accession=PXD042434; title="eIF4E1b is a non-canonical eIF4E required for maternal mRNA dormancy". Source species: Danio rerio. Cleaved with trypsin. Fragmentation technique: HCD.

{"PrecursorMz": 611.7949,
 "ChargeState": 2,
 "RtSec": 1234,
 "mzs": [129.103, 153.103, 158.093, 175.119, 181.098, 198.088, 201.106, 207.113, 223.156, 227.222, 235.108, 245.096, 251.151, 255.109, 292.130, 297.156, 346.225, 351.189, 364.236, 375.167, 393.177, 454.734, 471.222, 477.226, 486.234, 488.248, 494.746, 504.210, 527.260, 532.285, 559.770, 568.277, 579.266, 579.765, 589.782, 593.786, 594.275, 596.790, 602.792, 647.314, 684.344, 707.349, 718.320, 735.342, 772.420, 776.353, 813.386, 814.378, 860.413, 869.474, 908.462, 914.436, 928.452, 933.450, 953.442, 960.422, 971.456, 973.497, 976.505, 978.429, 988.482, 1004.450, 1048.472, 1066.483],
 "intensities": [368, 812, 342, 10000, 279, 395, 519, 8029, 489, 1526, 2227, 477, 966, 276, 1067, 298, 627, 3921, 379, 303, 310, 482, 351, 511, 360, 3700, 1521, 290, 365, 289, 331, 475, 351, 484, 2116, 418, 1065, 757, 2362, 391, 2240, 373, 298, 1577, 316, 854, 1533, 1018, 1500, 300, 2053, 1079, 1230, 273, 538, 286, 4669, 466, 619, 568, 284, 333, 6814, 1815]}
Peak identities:
175.119,y1
207.113,a2
1048.472,b10
971.456,y9-NH3
351.189,y6++
488.248,y4
602.792,p-H2O++
684.344,y6-NH3
235.108,b2
735.342,b7
813.386,y7-NH3
494.746,y9++
914.436,y8-NH3
292.130,b3
568.277,y10++
707.349,a7
486.234,y9-NH3++
471.222,y4-NH3
158.093,y1-NH3
559.770,y10-NH3++
393.177,b4
375.167,b4-H2O
718.320,b7-NH3
504.210,b5-H2O
988.482,y9
933.450,b9
Candidate sequences:
* SFGTEGRPTDR (very strong, 99%)
Modified residues: none
Chemical formula: C50H79N17O19
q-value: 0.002
Organism: Danio rerio